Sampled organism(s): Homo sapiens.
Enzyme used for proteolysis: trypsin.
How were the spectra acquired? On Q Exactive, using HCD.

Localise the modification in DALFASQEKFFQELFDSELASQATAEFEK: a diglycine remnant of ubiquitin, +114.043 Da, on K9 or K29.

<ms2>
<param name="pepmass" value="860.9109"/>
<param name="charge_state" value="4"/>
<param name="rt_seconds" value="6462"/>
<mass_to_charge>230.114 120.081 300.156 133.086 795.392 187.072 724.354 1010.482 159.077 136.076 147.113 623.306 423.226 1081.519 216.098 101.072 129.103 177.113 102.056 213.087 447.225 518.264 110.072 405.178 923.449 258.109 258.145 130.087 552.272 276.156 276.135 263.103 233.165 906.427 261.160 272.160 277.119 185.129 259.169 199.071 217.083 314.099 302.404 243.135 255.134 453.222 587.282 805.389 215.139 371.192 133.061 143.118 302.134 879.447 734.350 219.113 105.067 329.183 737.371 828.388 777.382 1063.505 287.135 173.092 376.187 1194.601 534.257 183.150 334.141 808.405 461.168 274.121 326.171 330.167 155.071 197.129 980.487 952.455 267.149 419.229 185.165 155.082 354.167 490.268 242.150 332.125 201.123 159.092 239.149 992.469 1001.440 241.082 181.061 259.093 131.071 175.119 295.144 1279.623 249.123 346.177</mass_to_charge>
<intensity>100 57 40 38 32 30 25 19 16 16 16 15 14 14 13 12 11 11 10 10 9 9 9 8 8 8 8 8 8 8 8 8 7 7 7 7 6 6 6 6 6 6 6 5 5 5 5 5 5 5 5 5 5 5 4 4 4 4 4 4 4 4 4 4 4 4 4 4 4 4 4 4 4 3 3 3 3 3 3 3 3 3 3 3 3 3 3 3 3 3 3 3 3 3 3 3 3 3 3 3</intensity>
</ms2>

Modification at K9 explains y6 at 724.354, y7 at 795.392 and y9 at 1010.482; modification at K29 does not. DALFASQEK(+114.04)FFQELFDSELASQATAEFEK, modified at K9.

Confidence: 0.99
Identified fragments: imm. Q at 101.072 | imm. E at 102.056 | imm. F at 120.081 | y1-H2O at 129.103 | y1-NH3 at 130.087 | y1 at 147.113 | int AT-H2O at 155.082 | a2 at 159.077 | int AT at 173.092 | int AL at 185.129 | b2 at 187.072 | int SE-H2O at 199.071 | int EL-CO at 215.139 | int SQ at 216.098 | int SE at 217.083 | int FA at 219.113 | int QE-CO at 230.114 | int LF-CO at 233.165 | int EL at 243.135 | int EF-CO at 249.123 | int QE at 258.109 | y2-H2O at 258.145 | int LF at 261.160 | int FD at 263.103 | int FF-CO at 267.149 | a3 at 272.160 | int FQ at 276.135 | y2 at 276.156 | int EF at 277.119 | int ASQ at 287.135 | int FF at 295.144 | b3 at 300.156 | int TAE at 302.134 | int SEL at 330.167 | y6-NH3^2 at 354.167 | int QEL at 371.192 | int LFD at 376.187 | int FQE at 405.178 | a4 at 419.229 | y3 at 423.226 | b4 at 447.225 | y8-H2O^2 at 453.222 | a5 at 490.268 | b5 at 518.264 | y4-H2O at 534.257 | y4 at 552.272 | b6-H2O at 587.282 | y5 at 623.306 | y6 at 724.354 | y7-H2O at 777.382 | y7 at 795.392 | b13^2 at 828.388 | y8-NH3 at 906.427 | y8 at 923.449 | y9-H2O at 992.469 | y9 at 1010.482 | y10-H2O at 1063.505 | y10 at 1081.519 | y11 at 1194.601